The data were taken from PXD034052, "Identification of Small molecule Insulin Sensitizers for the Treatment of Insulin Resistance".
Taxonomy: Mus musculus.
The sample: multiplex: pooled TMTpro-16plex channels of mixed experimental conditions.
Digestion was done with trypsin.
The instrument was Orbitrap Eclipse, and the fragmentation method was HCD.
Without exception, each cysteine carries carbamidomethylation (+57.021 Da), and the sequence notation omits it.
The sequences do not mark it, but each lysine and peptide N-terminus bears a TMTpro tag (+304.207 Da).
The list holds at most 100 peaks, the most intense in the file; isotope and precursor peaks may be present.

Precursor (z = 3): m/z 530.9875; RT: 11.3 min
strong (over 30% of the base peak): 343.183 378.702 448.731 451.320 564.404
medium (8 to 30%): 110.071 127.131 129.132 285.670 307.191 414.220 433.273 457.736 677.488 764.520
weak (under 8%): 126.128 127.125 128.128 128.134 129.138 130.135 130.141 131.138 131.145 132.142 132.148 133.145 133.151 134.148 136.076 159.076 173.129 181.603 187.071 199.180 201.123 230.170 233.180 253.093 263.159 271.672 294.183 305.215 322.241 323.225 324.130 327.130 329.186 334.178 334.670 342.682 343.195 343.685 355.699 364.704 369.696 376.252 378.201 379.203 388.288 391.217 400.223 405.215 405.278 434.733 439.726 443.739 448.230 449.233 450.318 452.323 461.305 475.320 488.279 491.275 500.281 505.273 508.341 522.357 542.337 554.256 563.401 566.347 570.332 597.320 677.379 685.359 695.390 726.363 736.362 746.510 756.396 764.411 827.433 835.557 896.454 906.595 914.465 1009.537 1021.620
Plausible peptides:
* QHDAASLLK [near certain, 99%]
Formula: C58[13C]14H121N15[15N]4O20; Monoisotopic mass: 1589.9386 Da; Matched intensity: 86%; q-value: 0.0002; Organism: Mus musculus; Neutral mass: 1589.941 Da; Residues whose order the peaks leave open: none
Fragment matches:
b3^2	343.183
b4^2	378.702
b6-18^2	448.731
y1	451.320
y2	564.404
b1	433.273
b5^2	414.220
y4	764.520
b6^2	457.736
b2^2	285.670
y3	677.488
immonium H	110.071
tag reporter	127.131
tag reporter	129.132
tag reporter	128.128
y5	835.557
tag reporter	128.134
tag reporter	130.135
tag reporter	131.145
tag reporter	133.145
tag reporter	134.148
tag reporter	132.148
tag reporter	127.125
tag reporter	130.141
tag reporter	131.138
tag reporter	132.142
tag reporter	126.128
tag reporter	129.138
b3	685.359
b2	570.332
whole tag	305.215
tag reporter	133.151
y6	906.595
int. HD	253.093
b5	827.433
b4	756.396
b6-18	896.454
b3-17^2	334.670
b6	914.465
a1	405.278
b7-18^2	505.273
int. SL-28	173.129
b3-18^2	334.178
b5-18^2	405.215
a2	542.337
b4-18^2	369.696
int. AS	159.076
int. DA	187.071
int. AASL	343.195
b3^2+i	343.685
y4-18	746.510
y7	1021.620
int. HDA	324.130
y1+i	452.323
b4^2+i	379.203
b6-18^2+i	449.233
int. SL	201.123
b7-18	1009.537